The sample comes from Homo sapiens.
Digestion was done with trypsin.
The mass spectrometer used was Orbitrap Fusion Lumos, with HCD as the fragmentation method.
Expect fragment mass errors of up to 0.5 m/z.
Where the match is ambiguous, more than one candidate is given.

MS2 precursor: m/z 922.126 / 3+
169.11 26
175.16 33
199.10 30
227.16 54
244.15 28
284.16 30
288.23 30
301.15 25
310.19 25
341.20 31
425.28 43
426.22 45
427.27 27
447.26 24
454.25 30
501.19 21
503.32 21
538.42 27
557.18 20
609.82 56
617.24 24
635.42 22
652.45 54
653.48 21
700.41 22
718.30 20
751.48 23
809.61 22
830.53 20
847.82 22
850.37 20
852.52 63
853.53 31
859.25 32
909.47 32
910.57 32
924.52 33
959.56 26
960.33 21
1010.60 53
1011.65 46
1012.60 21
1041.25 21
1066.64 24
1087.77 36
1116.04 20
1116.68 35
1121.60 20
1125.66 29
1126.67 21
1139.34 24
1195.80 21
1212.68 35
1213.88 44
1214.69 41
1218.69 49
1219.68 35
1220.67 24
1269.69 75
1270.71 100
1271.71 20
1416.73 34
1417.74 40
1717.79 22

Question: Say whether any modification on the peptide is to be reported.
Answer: No modifications to list.

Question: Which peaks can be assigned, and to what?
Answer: y1 175.16, b2 244.15, b3-NH3 284.16, y2 288.23, b3 301.15, y3 425.28, b5-NH3 454.25, y4 538.42, b6-NH3 617.24, y5-NH3 or y12²⁺ 635.42, y5 652.45, y5 iso1 653.48, b7-NH3 718.30, y6 751.48, y15²⁺ or b8-H2O 830.53, y7 852.52, y7 iso1 853.53, y16²⁺ 859.25, y9 1010.60, y10 1125.66, y10 iso1 1126.67, y11 1212.68, y12 1269.69, y13 1416.73

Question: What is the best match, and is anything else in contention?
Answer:
1) QDGGLYTLSLGNEFGSDSATVNIHIR (99%)